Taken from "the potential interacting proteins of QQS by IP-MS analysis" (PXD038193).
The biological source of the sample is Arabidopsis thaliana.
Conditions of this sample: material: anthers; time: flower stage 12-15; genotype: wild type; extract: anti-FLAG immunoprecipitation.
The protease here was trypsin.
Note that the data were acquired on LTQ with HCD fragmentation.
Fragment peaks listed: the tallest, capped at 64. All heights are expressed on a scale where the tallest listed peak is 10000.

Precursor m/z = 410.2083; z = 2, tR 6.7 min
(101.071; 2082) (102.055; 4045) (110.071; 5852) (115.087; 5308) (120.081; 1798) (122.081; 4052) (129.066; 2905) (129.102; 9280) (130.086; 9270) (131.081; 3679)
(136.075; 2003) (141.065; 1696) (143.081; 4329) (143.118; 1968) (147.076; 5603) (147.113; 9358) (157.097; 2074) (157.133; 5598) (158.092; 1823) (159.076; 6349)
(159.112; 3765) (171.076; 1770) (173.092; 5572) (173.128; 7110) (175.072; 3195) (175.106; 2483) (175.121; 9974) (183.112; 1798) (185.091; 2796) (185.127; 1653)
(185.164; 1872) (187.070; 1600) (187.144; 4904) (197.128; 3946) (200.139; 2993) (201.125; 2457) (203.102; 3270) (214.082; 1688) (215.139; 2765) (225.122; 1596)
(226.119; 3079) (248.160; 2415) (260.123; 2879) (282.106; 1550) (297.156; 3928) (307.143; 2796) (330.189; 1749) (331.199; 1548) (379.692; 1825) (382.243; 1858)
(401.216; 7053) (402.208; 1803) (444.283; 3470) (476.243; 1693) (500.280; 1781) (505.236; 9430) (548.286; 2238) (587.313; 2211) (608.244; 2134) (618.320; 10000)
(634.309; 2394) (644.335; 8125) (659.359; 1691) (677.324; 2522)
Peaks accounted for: 147.113 is y1 +K; 307.143 is y2 +C(+57.02); 548.286 is y4 +LQ; 677.324 is y5 +E; 143.081 is b2 +AA; 129.102 is y1-H2O; 130.086 is y1-NH3; 115.087 is a2; 101.071 is immonium Q; 102.055 is immonium E
Candidate sequences:
1. AAELQC(+57.02)K [more likely than not]
2. AAEEMIR [less likely]
Observed mass: 818.402 Da